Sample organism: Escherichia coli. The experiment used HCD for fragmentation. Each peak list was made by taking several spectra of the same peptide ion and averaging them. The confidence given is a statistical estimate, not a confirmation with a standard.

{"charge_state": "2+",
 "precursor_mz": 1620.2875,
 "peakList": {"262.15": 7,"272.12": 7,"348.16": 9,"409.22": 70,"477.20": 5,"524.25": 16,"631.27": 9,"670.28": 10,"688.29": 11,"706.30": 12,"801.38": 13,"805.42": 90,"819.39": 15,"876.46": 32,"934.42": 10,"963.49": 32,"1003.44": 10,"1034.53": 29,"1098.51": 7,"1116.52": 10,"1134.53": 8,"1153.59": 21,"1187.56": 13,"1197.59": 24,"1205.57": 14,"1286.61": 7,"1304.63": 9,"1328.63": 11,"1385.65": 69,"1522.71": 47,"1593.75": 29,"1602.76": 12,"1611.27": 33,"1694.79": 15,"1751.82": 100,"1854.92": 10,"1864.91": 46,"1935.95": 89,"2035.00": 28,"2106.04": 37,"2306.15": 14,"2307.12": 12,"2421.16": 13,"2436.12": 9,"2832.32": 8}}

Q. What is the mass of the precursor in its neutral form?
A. Using (m/z − 1.00728) × 2, the mass is 3238.560 Da.

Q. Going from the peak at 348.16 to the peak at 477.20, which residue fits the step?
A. Peak-to-peak difference 129.04; matches glutamate (E), residue mass 129.04.

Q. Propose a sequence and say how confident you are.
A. EFAEATGIDSLAVAIGTAHGMYASAPALDFSR (confidence 99%)

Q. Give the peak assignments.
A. 262.15 (y2), 409.22 (y3), 524.25 (y4), 805.42 (y7), 876.46 (y8), 963.49 (y9), 1034.53 (y10), 1197.59 (y11), 1328.63 (y12), 1385.65 (y13), 1522.71 (y14), 1593.75 (y15), 1694.79 (y16), 1751.82 (y17), 1864.91 (y18), 1935.95 (y19), 2035.00 (y20), 2106.04 (y21), 2306.15 (y23), 1153.59 (y23++), 348.16 (b3), 477.20 (b4), 706.30 (b7), 819.39 (b8), 934.42 (b9), 1134.53 (b11), 1205.57 (b12), 1304.63 (b13), 1854.92 (b19), 631.27 (b6-H2O), 688.29 (b7-H2O), 801.38 (b8-H2O), 1003.44 (b10-H2O), 1116.52 (b11-H2O), 1187.56 (b12-H2O), 1611.27 (parent-H2O++), 272.12 (int(AEA))

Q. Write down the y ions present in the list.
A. y2, y3, y4, y7, y8, y9, y10, y11, y12, y13, y14, y15, y16, y17, y18, y19, y20, y21 and y23.

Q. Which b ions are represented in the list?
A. b3, b4, b7, b8, b9, b11, b12, b13 and b19.

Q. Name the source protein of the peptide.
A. D-tagatose-1,6-bisphosphate aldolase subunit GatY (gatY, P0C8J6), residues 162 to 193.